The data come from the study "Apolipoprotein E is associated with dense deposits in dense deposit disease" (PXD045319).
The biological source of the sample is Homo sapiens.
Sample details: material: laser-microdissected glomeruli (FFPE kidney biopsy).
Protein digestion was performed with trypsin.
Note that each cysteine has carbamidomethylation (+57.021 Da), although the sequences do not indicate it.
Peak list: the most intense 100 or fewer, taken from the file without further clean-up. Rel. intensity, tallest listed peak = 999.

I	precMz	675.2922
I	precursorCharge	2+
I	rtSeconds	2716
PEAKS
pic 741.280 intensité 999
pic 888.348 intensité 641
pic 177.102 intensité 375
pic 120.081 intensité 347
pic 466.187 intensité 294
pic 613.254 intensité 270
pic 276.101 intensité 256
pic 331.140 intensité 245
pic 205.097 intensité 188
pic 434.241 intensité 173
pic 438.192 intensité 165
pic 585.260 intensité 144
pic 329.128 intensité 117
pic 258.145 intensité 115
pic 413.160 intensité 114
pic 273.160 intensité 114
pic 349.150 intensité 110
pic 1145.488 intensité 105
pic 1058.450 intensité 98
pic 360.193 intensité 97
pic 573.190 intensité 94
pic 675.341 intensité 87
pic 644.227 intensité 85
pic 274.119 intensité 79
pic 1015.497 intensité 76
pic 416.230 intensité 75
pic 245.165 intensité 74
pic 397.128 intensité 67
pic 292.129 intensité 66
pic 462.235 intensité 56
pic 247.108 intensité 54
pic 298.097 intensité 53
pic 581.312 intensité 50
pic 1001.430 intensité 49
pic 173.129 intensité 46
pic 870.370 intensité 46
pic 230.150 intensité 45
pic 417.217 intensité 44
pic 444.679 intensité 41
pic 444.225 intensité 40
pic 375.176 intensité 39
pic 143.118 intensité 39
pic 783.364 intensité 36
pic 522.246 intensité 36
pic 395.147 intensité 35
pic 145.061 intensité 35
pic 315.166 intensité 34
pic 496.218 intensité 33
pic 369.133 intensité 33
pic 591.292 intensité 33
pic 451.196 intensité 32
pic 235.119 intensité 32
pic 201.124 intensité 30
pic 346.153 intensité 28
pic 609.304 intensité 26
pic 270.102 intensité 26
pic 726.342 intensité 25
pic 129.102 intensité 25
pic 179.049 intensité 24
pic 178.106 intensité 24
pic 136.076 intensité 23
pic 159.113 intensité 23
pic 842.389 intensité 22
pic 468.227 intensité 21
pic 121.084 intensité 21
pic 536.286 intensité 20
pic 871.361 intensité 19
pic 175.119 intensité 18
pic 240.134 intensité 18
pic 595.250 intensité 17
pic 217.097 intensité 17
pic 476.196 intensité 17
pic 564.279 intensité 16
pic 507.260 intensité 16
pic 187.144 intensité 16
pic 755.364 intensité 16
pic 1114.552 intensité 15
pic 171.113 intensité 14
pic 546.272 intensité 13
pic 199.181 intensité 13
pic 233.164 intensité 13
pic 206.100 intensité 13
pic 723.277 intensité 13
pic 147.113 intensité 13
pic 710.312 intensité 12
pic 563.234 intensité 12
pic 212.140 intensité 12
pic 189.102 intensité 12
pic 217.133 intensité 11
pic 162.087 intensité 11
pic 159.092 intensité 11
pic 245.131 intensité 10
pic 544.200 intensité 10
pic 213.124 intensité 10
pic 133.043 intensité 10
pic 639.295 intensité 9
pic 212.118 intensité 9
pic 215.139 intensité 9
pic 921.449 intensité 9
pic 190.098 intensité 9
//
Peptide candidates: {"GFSGIFPACHPC": "high, 99%"}
Monoisotopic mass: 1348.5693 Da | Bonds covered: 10 of 11 | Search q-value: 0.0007 | From protein: Laminin subunit beta-2 (LAMB2, P55268) | Position in protein: 1179-1190 | Observed mass: 1348.570 Da | Order taken from the database: G1-F2
Fragment assignments: 120.08 F immonium, 121.08 F immonium isotope, 133.04 C(cam) immonium, 143.12 int GI-CO, 145.06 int SG, 171.11 int GI, 177.10 a2, 178.11 a2 isotope, 179.05 y1, 205.10 b2, 206.10 b2 isotope, 235.12 int HP, 240.13 int SGI-H2O, 258.15 int SGI, 270.10 int CH-CO, 274.12 b3-H2O, 276.10 y2, 292.13 b3, 298.10 int CH, 329.13 int PAC, 331.14 b4-H2O, 349.15 b4, 369.13 int ACH, 395.15 y3-H2O, 413.16 y3, 434.24 a5, 444.23 b5-H2O, 444.68 y7++, 462.24 b5, 466.19 int PACH, 476.20 int FPAC, 573.19 y4, 581.31 a6, 591.29 b6-H2O, 609.30 b6, 644.23 y5, 741.28 y6, 888.35 y7, 1001.43 y8, 1058.45 y9, 1145.49 y10